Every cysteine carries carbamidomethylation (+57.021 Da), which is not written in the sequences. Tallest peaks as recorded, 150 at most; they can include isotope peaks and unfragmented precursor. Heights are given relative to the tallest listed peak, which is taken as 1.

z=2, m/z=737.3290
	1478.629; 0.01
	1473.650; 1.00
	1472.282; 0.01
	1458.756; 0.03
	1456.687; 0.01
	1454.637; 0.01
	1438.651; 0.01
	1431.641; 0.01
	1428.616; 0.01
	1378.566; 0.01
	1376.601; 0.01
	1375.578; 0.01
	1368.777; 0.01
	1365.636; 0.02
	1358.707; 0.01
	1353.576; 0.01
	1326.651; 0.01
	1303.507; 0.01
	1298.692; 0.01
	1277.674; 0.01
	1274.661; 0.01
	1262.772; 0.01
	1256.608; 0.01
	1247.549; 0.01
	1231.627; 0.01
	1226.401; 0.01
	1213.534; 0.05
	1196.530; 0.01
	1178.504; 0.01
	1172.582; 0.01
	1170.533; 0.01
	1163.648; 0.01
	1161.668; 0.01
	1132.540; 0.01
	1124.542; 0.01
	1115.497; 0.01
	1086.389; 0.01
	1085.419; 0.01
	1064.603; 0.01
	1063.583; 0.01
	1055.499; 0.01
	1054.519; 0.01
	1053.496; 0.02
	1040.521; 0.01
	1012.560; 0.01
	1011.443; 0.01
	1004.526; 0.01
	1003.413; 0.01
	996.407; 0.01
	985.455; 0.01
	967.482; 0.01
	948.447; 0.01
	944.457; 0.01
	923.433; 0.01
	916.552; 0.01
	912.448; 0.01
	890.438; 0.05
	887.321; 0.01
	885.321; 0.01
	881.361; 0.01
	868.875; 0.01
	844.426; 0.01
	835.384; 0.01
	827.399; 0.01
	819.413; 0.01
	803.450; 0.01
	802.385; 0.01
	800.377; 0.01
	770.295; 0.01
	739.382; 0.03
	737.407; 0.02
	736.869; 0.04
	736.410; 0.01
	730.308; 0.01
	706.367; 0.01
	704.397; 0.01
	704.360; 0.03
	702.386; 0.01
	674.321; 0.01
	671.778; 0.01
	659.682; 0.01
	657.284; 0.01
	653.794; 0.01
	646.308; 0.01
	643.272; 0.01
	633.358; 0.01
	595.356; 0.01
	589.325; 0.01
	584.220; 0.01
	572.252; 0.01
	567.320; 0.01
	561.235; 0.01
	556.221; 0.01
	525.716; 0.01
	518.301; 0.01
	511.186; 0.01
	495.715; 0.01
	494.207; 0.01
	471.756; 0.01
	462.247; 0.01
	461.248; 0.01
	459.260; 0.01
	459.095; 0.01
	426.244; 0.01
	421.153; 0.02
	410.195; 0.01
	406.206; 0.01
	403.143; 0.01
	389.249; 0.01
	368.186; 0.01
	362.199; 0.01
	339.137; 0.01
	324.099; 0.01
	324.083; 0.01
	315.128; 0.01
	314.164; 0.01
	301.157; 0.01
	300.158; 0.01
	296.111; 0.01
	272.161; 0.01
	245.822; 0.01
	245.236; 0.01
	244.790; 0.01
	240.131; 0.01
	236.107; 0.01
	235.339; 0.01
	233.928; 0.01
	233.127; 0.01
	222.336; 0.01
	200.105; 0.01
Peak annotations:
a2	233.127
y2	389.249
b3-H2O	403.143
b3	421.153
y3	518.301
a4	556.221
b4	584.220
y4	589.325
y5	704.360
b5	770.295
b6	885.321
y6	890.438
y7	1053.496
b8	1085.419
y8	1213.534
y9	1376.601
precursor	1473.650
Sequence: PYCYWDAEK[hydroxyisobutyryl]R (low, 40%); something else (low, 60%)

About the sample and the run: Taxon: Mus musculus. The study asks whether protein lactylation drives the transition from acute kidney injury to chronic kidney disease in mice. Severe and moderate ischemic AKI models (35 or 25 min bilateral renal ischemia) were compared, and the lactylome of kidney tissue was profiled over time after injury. Peptides were generated by digestion with trypsin. Measured on timsTOF Pro. The peak lists were processed by MaxQuant, which moves fragments of known charge to their 1+ m/z.